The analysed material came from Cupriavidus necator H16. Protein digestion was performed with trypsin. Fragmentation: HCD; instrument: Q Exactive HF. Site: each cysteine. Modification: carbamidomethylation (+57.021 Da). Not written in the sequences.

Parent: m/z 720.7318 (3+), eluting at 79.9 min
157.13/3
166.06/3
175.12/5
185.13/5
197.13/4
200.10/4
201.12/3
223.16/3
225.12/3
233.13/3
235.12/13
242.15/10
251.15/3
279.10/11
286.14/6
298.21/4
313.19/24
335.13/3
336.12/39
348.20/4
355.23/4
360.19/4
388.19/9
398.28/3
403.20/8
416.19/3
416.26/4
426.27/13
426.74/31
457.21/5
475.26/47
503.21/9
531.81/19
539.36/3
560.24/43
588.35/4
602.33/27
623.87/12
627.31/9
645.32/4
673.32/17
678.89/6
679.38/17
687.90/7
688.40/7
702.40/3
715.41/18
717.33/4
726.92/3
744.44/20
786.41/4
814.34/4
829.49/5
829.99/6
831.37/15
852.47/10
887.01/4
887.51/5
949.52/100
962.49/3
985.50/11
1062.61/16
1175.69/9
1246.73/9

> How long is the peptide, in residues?
Its length is 19 residues.

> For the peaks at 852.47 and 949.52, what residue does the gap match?
The spacing comes out at 97.05. That corresponds to proline (P), residue mass 97.05.

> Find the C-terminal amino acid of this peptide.
R = arginine.

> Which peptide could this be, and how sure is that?
[Gln->pyro-Glu]-QLYDGLLQALLPHIGELQR, 0.99

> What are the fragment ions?
y8+ at 949.52 | y8++ at 475.26 | b5+ at 560.24 | int(YDG) at 336.12 | y7++ at 426.74 | y5+ at 602.33 | int(LQA) at 313.19 | y13++ at 744.44 | y9++ at 531.81 | y6+ at 715.41 | b6+ at 673.32 | y12-NH3++ at 679.38 | y9+ at 1062.61 | int(LLQA) at 426.27 | int(PH) at 235.12 | y11++ at 623.87 | int(YD) at 279.10 | b9+ at 985.50 | y7+ at 852.47 | int(LQ) at 242.15 | y10+ at 1175.69 | y11+ at 1246.73 | b4+ at 503.21 | b3+ at 388.19 | y12++ 13C at 688.40 | y12++ at 687.90 | y12-H2O++ at 678.89 | int(DGL) at 286.14 | y15++ 13C at 829.99 | int(AL) at 185.13 | y1+ at 175.12 | y15++ at 829.49 | y16++ 13C at 887.51 | b7+ at 786.41 | int(QA) at 200.10 | int(LPH) at 348.20 | a2+ at 197.13 | a6+ at 645.32 | y16++ at 887.01 | int(LLQ) at 355.23 | a3+ at 360.19 | y3+ at 416.26 | y10++ at 588.35 | int(ALL) at 298.21 | int(HI-CO) at 223.16 | int(HI) at 251.15 | b2+ at 225.12 | int(AL-CO) at 157.13